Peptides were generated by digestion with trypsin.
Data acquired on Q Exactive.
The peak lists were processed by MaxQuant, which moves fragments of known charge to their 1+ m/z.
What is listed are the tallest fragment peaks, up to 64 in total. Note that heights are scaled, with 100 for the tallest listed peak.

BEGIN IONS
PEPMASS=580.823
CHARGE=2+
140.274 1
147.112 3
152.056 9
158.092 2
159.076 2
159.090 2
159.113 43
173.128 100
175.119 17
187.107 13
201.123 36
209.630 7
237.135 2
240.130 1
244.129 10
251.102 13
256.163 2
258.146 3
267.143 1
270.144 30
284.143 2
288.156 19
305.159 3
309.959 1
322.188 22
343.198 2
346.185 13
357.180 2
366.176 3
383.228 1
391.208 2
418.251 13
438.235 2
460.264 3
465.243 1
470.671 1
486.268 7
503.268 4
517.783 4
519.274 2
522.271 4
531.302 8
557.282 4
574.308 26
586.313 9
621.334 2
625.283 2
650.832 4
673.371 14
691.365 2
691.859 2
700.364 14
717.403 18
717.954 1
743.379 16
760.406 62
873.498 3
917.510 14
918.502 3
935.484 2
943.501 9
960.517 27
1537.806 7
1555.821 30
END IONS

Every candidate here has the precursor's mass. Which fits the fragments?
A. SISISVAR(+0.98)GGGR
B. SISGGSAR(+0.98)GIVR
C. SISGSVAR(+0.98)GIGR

A fits best. Matched b and y ions: 10 for A, 5 for B and 5 for C.

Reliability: 90%
Explained peaks: 158.092 -> y1-NH3, 159.113 -> SV-CO internal, 173.128 -> a2, 175.119 -> y1, 187.107 -> SV internal, 201.123 -> b2, 258.146 -> SVA internal, 270.144 -> b3-H2O, 288.156 -> b3, 346.185 -> y4, 383.228 -> b4-H2O, 503.268 -> y5, 557.282 -> y6-NH3, 574.308 -> y6, 673.371 -> y7, 743.379 -> y8-NH3, 760.406 -> y8, 873.498 -> y9, 943.501 -> y10-NH3, 960.517 -> y10